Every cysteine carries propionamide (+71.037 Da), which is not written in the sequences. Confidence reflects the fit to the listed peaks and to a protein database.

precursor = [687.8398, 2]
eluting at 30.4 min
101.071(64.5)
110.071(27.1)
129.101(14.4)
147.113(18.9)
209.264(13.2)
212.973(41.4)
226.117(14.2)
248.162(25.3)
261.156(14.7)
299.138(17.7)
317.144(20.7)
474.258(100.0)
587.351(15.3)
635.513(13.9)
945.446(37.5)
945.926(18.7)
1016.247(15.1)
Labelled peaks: immonium Q 101.071 | y1-18 129.101 | y1 147.113 | y2 248.162 | b3-18 299.138 | b3 317.144 | y4 474.258 | y5 587.351 | y8 945.446
Best hit: TSQINEDIPETK
Confidence: 99%
PTMs: none
Formula: C57H95N15O24
Mass error: -1.7 ppm
Matched intensity: 66%
Backbone bonds with an ion: 6 of 11
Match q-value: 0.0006
Source protein: N-myc-interactor (NMI, Q3ZCL3)
Neutral mass: 1373.665 Da
Order not fixed by the main ion series: T1-Q3, N5-D7, P9-E10

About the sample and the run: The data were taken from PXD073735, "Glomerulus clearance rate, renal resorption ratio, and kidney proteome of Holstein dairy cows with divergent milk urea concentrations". Biological source: Bos taurus. Conditions of this sample: strain: German Holstein; material: kidney cortex and medulla; medium: total mixed ration, 15% crude protein. The protein sample was treated with trypsin for digestion. Data acquired on Q Exactive HF.